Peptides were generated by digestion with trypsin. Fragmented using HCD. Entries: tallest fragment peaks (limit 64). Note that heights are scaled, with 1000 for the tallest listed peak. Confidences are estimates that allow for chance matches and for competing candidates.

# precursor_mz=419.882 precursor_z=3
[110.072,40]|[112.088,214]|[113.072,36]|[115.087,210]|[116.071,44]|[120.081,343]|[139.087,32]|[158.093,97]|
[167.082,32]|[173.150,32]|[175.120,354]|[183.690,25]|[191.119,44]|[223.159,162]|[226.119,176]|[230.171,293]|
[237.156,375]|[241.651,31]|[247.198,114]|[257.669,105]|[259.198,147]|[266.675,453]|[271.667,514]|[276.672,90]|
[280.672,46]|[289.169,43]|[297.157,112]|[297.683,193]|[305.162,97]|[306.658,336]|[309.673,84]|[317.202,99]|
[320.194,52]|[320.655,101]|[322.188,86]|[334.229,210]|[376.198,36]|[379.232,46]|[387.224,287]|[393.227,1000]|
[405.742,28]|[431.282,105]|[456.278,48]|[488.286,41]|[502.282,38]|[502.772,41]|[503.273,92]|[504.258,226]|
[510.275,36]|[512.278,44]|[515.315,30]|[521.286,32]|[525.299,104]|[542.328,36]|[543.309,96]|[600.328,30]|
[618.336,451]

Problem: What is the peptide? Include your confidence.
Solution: (tmt)-SRS(ph)PQAFR, probability 99%

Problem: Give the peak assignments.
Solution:
m/z 175.120: y1 +R
m/z 322.188: y2 +F
m/z 393.227: y3 +A
m/z 521.286: y4 +Q
m/z 618.336: y5 +P
m/z 309.673: y5(2+)
m/z 317.202: b1 +(tmt)-S
m/z 237.156: b2(2+) +R
m/z 320.655: b3(2+) +S(ph)
m/z 158.093: y1-NH3
m/z 305.162: y2-NH3
m/z 376.198: y3-NH3
m/z 503.273: y4-H2O
m/z 504.258: y4-NH3
m/z 456.278: b2-NH3
m/z 542.328: b3-H3PO4
m/z 271.667: b3-H3PO4(2+)
m/z 320.194: b4-H3PO4(2+)
m/z 387.224: precursor-H3PO4(3+)
m/z 226.119: int. PQ
m/z 297.157: int. PQA
m/z 112.088: imm R-NH3
m/z 120.081: imm F
m/z 230.171: intact tag

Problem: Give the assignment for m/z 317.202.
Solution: m/z 317.202: b1, the first residue (S), charge 1+.